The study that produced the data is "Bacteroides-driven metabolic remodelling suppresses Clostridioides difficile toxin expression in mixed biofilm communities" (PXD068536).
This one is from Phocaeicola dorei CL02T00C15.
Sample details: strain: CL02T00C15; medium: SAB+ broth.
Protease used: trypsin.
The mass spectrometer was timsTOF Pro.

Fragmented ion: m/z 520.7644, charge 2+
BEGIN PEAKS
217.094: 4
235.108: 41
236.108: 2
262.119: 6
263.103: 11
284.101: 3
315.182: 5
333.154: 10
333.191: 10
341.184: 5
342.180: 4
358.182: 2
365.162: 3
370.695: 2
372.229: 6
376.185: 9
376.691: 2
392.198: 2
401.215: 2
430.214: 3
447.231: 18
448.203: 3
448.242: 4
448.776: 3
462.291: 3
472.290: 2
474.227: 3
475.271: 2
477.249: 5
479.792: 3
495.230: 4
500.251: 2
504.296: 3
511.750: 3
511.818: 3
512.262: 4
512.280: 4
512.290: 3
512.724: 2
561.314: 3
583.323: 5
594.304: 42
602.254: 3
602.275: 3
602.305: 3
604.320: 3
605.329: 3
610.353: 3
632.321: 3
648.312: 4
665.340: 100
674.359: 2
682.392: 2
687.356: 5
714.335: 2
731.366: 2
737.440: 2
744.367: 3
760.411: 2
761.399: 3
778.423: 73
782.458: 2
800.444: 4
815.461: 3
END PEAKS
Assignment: DFLAFNWK
Estimated confidence: very strong, 99%
Close rivals: none
Elemental formula: C52H69N11O12 | Calculated mass: 1039.5127 Da | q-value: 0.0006
Labelled peaks: 665.340 y5, 778.423 y6, 594.304 b5, 235.108 a2, 447.231 b4, 263.103 b2, 333.154 internal AFN, 333.191 y2, 376.185 b3, 262.119 internal FN, 315.182 y2-H2O, 648.312 y5-NH3, 430.214 y3-NH3, 511.750 p-H2O²⁺, 761.399 y6-NH3, 358.182 b3-H2O